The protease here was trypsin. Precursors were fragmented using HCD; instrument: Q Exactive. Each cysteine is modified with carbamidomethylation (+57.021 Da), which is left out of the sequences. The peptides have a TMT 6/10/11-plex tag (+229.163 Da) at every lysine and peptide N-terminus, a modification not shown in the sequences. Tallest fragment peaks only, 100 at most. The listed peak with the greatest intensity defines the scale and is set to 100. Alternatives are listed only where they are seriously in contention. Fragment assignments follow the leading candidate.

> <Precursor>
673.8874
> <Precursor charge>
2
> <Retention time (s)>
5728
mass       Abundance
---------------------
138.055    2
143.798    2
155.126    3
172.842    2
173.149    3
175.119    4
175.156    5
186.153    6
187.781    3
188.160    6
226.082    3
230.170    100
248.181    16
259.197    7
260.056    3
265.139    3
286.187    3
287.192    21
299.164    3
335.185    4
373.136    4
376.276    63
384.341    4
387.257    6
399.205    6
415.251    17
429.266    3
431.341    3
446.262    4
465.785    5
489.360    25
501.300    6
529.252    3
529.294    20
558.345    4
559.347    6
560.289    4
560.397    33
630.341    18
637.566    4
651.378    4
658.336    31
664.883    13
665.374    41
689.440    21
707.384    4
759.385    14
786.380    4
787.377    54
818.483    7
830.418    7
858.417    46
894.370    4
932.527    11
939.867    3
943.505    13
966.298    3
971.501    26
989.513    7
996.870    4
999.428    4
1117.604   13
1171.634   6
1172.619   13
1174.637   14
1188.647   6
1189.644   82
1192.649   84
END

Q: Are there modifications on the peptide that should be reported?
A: None to report.

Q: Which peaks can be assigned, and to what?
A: 376.276: y1+ +K; 489.360: y2+ +L; 560.397: y3+ +A; 689.440: y4+ +E; 818.483: y5+ +E; 932.527: y6+ +N; 287.192: b1+ +G; 415.251: b2+ +Q; 529.294: b3+ +N; 658.336: b4+ +E; 787.377: b5+ +E; 858.417: b6+ +A; 971.501: b7+ +L; 259.197: a1+; 387.257: a2+; 501.300: a3+; 630.341: a4+; 759.385: a5+; 830.418: a6+; 943.505: a7+; 664.883: precursor-H2O++; 665.374: precursor-NH3++; 373.136: internal NEE; 230.170: tag ion

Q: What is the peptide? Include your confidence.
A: GQNEEALK (very high, 99%)

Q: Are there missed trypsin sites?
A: There are none.

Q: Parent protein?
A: Antiviral innate immune response effector IFIT1 (IFIT1, P09914), residues 66 to 73.

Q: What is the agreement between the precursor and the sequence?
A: -0.4 ppm, based on a calculated m/z of 673.8876.

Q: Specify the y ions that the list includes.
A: y1, y2, y3, y4, y5 and y6.